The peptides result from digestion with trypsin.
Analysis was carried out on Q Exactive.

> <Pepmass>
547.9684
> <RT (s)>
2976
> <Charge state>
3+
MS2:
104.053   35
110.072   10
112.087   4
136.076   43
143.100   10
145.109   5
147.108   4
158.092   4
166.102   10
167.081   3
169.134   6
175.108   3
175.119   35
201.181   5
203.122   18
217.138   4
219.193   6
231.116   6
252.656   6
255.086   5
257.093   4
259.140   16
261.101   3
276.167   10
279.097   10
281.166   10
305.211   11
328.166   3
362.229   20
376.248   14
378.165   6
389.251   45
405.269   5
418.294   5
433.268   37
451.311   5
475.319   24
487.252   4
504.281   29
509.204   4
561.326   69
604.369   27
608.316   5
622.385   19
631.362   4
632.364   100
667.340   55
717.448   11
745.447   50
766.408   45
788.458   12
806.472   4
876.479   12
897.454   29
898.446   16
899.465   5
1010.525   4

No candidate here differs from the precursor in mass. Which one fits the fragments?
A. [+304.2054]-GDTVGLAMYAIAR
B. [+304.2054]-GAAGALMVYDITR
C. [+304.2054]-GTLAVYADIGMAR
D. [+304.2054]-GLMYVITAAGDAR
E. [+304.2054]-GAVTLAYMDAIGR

Choice B ([+304.2054]-GAAGALMVYDITR).

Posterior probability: 99%
Ions assigned:
175.119 → y1
276.167 → y2
389.251 → y3
504.281 → y4
667.340 → y5
766.408 → y6
897.454 → y7
1010.525 → y8
362.229 → b1
433.268 → b2
561.326 → b4
632.364 → b5
745.447 → b6
876.479 → b7
158.092 → y1-NH3
259.140 → y2-NH3
487.252 → y4-NH3
405.269 → a2
604.369 → a5
203.122 → int(MV-CO)
231.116 → int(MV)
279.097 → int(YD)
378.165 → int(VYD)
509.204 → int(MVYD)
104.053 → imm. M
112.087 → imm. R-NH3
136.076 → imm. Y
305.211 → intact tag